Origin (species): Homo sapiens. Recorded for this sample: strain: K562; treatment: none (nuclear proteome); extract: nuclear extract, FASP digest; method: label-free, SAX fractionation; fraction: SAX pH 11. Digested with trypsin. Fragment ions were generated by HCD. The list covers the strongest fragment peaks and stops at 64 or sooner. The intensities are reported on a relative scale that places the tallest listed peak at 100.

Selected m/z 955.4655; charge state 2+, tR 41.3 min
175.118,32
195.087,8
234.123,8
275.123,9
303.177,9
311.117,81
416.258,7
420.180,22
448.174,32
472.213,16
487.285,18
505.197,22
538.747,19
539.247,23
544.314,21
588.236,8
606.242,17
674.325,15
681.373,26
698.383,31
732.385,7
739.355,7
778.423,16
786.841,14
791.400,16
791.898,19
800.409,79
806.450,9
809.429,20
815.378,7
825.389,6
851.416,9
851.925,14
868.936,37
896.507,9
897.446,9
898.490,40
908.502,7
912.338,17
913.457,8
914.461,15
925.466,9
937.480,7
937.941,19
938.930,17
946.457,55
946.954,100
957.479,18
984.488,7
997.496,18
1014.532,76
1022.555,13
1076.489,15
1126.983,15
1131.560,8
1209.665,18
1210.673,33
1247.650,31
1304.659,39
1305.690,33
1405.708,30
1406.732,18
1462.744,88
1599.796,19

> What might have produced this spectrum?
  (ac)-MHHGTGPQNVQHQLQR | very strong

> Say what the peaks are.
mz,ion
175.118,y1
303.177,y2
416.258,y3
544.314,y4
681.373,y5
809.429,y6
908.502,y7
1022.555,y8
1247.650,y10
1304.659,y11
1405.708,y12
1462.744,y13
1599.796,y14
800.409,y14++
868.936,y15++
311.117,b2
448.174,b3
505.197,b4
606.242,b5
791.400,y14-H2O++
791.898,y14-NH3++
588.236,b5-H2O
420.180,a3
946.457,parent-H2O++
946.954,parent-NH3++
195.087,int. HG
275.123,int. HH

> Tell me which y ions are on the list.
y1, y2, y3, y4, y5, y6, y7, y8, y10, y11, y12, y13, y14 and y15.

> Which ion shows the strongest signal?
The peak at m/z 946.954 comes from parent-NH3++, that is, the whole peptide after loss of ammonia.

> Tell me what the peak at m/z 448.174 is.
Ion: b3. m/z: 448.174. Corresponds to the first 3 residues (MHH), charge 1+.